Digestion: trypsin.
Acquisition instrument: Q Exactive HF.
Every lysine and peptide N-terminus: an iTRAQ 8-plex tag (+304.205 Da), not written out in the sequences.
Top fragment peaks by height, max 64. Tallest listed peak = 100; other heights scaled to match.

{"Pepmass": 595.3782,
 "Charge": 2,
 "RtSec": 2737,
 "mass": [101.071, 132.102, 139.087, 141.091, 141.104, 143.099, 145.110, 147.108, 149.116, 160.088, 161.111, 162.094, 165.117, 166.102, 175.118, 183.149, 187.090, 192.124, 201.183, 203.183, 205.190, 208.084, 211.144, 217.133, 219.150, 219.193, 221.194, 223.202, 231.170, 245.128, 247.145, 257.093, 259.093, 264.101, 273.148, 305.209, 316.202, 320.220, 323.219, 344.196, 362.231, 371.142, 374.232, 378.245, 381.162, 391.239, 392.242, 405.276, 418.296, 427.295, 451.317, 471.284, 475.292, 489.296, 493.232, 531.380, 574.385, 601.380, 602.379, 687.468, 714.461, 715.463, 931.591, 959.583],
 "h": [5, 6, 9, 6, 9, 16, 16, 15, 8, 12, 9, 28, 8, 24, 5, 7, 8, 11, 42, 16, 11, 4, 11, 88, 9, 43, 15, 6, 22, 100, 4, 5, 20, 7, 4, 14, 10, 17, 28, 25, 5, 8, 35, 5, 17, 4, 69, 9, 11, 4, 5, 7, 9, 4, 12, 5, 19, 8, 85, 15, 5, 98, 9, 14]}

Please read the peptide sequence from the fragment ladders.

Taking the precursor at m/z 595.3782 with its charge of 2+, we get a neutral mass of 1188.742 Da.

We read the y series from the C-terminus, starting from water plus a proton (19.018):
y1 132.102: +113.084 = L/I
y2 231.170: +99.068 = V
y4 475.292: +244.122 = a gap that may be F + P, or L/I + M (this step gives no order)
Step from the final y ion to the whole peptide (MH+): 714.46 = an open gap

From a start of one proton (1.007), the b ions read from the N-terminal end:
b1 392.242: +391.235 = S with the terminal +304.21
b2 489.296: +97.054 = P
b3 602.379: +113.083 = L/I
b4 715.463: +113.084 = L/I
b6 959.583: +244.120 = a gap that may be F + P, or L/I + M (this step gives no order)
Going from the last b ion to the whole peptide (MH+ minus water): 212.16 = a gap that may be L/I + V (this step gives no order)

From these steps alone: SPLL[gap 244.120]VL. Any L could be I.

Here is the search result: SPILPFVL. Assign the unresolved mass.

244.120: PF, 244.121 by calculation
Peptide mass: 1188.743 Da (calculated).

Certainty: 0.99
Assigned peaks:
| m/z | ion |
|---|---|
| 132.102 | y1 |
| 231.170 | y2 |
| 305.209 | tag ion |
| 344.196 | int. PFV |
| 392.242 | b1 |
| 471.284 | b2-H2O |
| 475.292 | y4 |
| 489.296 | b2 |
| 574.385 | a3 |
| 602.379 | b3 |
| 687.468 | a4 |
| 715.463 | b4 |
| 931.591 | a6 |
| 959.583 | b6 |